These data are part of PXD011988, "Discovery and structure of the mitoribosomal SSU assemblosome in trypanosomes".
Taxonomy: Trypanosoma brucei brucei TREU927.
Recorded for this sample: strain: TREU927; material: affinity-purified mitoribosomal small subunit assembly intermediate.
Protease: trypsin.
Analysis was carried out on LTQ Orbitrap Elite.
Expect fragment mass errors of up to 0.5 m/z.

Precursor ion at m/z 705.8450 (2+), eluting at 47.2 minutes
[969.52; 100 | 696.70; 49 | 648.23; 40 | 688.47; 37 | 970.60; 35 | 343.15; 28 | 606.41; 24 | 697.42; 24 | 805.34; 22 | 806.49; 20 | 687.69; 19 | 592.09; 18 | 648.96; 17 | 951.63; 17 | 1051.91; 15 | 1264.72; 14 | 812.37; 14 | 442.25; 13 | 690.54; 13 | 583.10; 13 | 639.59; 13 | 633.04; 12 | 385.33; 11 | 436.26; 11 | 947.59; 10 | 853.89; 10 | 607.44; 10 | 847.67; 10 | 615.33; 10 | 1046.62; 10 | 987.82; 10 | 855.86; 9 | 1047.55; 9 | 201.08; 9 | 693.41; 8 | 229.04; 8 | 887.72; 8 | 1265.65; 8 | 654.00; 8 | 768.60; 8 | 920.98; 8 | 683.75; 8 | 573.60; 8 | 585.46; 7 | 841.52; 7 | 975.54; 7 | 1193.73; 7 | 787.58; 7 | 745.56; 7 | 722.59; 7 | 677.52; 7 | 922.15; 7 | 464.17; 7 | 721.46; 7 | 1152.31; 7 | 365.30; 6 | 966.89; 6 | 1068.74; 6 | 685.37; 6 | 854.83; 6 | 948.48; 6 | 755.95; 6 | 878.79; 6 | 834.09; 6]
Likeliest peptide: DINVPEDGLAFAK with a sodium ion in place of a proton (+21.982 Da); the site is not settled 90%
Matched peaks: y9 (969.52); precursor-H2O^2 (696.70); y12^2 (648.23); y9 iso1 (970.60); b3 (343.15); y6 (606.41); b7 (805.34); y11^2 (592.09); b12 (1264.72); b4 (442.25); y4 (436.26); y6 iso1 (607.44); b10 (1046.62); a2 or y2-NH3 (201.08); b2 (229.04); b12 iso1 (1265.65); b9 (975.54); b11 (1193.73); y7 (721.46); y3 (365.30)